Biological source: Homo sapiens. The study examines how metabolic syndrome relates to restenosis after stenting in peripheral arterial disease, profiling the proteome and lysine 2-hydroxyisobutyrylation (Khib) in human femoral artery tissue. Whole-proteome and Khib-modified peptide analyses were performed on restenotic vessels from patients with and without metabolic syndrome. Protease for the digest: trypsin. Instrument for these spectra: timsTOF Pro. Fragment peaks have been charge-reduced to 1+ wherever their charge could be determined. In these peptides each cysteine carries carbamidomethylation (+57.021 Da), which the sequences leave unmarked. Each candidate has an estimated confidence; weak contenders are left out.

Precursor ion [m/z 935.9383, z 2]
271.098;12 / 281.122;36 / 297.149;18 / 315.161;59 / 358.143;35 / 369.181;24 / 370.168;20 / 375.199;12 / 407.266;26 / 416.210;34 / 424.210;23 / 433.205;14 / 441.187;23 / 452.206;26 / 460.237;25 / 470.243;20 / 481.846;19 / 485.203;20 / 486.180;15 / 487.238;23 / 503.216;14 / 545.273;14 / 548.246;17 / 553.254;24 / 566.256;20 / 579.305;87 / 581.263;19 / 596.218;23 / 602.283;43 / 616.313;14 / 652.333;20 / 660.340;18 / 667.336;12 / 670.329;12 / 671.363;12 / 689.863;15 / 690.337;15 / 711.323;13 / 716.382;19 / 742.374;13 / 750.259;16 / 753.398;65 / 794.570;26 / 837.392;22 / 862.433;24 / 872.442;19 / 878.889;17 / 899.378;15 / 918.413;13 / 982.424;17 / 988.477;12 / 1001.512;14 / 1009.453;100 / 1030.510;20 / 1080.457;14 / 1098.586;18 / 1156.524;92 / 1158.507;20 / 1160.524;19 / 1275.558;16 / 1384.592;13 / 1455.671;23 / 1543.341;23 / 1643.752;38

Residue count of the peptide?
Residue count: 17.

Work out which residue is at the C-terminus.
K = lysine.

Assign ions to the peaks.
407.266,y3
579.305,y5
837.392,y7
1009.453,y9
1156.524,y10
1455.671,y13
1643.752,y15
315.161,b3
416.210,b4
602.283,b6
862.433,b8
690.337,y6-H2O
1275.558,b12-NH3

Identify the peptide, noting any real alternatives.
VQSTADIFGDEEGDLFK - 0.99

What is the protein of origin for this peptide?
WASH complex subunit 2A (WASHC2A, Q641Q2), residues 476 to 492; it is shared, with other genes numbering 1.

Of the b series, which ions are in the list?
b3, b4, b6 and b8.

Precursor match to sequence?
The computed m/z is 935.9389; the error is therefore -0.6 ppm.

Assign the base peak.
The peak at m/z 1009.453 is y9: the last 9 residues (GDEEGDLFK), charge 1+.